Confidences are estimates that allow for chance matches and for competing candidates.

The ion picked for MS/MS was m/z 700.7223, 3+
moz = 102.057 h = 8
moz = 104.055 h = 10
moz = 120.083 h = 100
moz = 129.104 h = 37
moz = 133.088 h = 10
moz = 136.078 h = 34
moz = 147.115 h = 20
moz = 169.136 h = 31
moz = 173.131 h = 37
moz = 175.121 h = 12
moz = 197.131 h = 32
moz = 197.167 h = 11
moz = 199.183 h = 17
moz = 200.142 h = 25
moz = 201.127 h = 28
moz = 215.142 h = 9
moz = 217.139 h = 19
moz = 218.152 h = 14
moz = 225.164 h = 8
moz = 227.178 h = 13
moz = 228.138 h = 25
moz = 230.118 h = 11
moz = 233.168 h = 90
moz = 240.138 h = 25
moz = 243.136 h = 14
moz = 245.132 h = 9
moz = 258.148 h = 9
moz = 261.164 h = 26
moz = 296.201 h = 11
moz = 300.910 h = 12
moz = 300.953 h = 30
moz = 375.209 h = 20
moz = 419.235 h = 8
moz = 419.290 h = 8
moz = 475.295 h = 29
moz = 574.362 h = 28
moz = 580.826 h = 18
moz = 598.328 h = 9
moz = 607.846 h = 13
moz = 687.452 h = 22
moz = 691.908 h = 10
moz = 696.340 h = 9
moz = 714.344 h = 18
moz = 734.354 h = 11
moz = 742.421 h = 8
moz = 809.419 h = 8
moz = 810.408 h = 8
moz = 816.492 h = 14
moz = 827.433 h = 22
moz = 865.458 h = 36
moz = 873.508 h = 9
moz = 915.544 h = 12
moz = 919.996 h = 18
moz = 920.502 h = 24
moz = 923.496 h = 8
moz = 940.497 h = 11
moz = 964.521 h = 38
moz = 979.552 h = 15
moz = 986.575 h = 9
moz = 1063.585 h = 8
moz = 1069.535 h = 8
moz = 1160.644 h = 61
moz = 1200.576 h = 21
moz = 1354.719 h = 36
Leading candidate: TQDQAGLIIPVVISVFEDR
Probability: 90%
Alternatives: n/a
Modified residues: none | Precursor error: +8.9 ppm | Bonds covered: 8 of 18 | Source protein: Large ribosomal subunit protein uL11 (rplK, A0A1D2L494) | Protein positions: 46-64 | Taxon: Brochothrix thermosphacta | Measured neutral mass: 2099.145 Da | Stretches of unproven order: T1-Q2, D3-L7, I13-D18
Assigned peaks: 102.057 -> E immonium, 120.083 -> F immonium, 175.121 -> y1, 230.118 -> b2, 296.201 -> int(PVV), 580.826 -> y10++, 696.340 -> b7-H2O, 714.344 -> b7, 734.354 -> y6-H2O, 809.419 -> b8-H2O, 810.408 -> b8-NH3, 827.433 -> b8, 865.458 -> y7, 923.496 -> b9-NH3, 964.521 -> y8, 1063.585 -> y9, 1160.644 -> y10

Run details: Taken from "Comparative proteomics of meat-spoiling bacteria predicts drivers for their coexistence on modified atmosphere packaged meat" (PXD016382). Recorded for this sample: material: bacterial cells; medium: meat simulation medium; time: exponential growth phase. For digestion, trypsin was used. Instrument used: Q Exactive HF-X. Fragmentation used: HCD.